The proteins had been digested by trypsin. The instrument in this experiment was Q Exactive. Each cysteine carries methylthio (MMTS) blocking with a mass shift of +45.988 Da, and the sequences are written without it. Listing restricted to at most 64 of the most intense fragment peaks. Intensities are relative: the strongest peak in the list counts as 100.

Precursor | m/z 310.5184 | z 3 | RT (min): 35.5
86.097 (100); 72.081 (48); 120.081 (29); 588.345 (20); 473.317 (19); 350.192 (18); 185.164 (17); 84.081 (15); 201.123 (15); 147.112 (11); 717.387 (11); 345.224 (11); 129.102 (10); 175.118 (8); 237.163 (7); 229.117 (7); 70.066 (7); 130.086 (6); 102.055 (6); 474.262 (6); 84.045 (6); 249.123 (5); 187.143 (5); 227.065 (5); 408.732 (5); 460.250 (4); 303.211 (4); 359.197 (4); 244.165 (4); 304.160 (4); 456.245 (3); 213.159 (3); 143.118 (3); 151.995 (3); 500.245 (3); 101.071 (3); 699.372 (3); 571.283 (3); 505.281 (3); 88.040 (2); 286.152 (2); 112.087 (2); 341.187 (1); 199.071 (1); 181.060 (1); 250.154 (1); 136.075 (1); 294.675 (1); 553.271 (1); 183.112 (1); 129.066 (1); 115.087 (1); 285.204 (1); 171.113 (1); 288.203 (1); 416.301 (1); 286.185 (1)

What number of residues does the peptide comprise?
Number of residues: 8.

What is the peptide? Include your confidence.
LVEDGIRK, 99%

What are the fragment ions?
72.081: immonium V
84.045: immonium E-H2O
84.081: immonium K-NH3
86.097: immonium L/I
88.040: immonium D
102.055: immonium E
112.087: immonium R-NH3
129.102: y1-H2O+
130.086: y1-NH3+
143.118: int(GI-CO)
147.112: y1+
171.113: int(GI)
185.164: a2+
201.123: int(VE-CO)
213.159: b2+
229.117: int(VE)
237.163: y4++
285.204: y2-H2O+
286.185: y2-NH3+
294.675: y5++
303.211: y2+
350.192: y6-H2O++
359.197: y6++
408.732: y7++
416.301: y3+
473.317: y4+
588.345: y5+
699.372: y6-H2O+
717.387: y6+

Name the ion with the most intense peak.
That peak, m/z 86.097, is immonium L/I: the immonium ion of leucine or isoleucine.